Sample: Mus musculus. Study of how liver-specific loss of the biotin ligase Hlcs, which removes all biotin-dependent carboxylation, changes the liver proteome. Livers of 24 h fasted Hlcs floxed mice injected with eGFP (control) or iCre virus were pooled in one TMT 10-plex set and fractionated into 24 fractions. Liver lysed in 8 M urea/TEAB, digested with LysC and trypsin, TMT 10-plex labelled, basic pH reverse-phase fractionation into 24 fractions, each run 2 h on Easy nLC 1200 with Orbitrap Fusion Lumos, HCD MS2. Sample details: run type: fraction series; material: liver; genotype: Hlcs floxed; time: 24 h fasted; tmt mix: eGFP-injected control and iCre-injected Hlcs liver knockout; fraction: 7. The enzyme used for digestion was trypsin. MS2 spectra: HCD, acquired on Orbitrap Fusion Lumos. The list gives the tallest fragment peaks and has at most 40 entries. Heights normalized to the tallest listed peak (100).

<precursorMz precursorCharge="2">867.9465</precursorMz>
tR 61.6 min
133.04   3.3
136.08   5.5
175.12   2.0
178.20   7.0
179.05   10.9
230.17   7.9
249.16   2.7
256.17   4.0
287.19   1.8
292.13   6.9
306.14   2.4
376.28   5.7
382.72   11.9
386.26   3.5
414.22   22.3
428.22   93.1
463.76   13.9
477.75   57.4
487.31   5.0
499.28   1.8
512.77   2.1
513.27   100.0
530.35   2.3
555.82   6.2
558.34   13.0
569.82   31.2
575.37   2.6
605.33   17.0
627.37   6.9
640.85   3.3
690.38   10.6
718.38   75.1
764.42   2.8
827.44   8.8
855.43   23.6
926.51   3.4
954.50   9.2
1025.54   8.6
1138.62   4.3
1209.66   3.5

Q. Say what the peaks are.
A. 179.05 y1 +C[Carbamidomethyl]; 292.13 y2 +L; 287.19 b1 +[TMT6plex]-G; 386.26 b2 +V; 487.31 b3 +T; 558.34 b4 +A; 718.38 b5 +C[Carbamidomethyl]; 855.43 b6 +H; 954.50 b7 +V; 477.75 b7^2+; 1025.54 b8 +A; 513.27 b8^2+; 1138.62 b9 +L; 569.82 b9^2+; 1209.66 b10 +A; 605.33 b10^2+; 640.85 b11^2+ +A; 530.35 a4; 690.38 a5; 827.44 a6; 926.51 a7; 256.17 ALA internal; 306.14 AAY internal; 133.04 C(cam) immonium; 136.08 Y immonium; 230.17 intact tag

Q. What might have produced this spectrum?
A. [TMT6plex]-GVTAC[Carbamidomethyl]HVALAAYLC[Carbamidomethyl] 99%

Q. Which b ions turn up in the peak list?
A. b1, b2, b3, b4, b5, b6, b7, b8, b9, b10 and b11.

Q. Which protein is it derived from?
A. Thiosulfate sulfurtransferase (Tst, P52196), residues 251 to 264.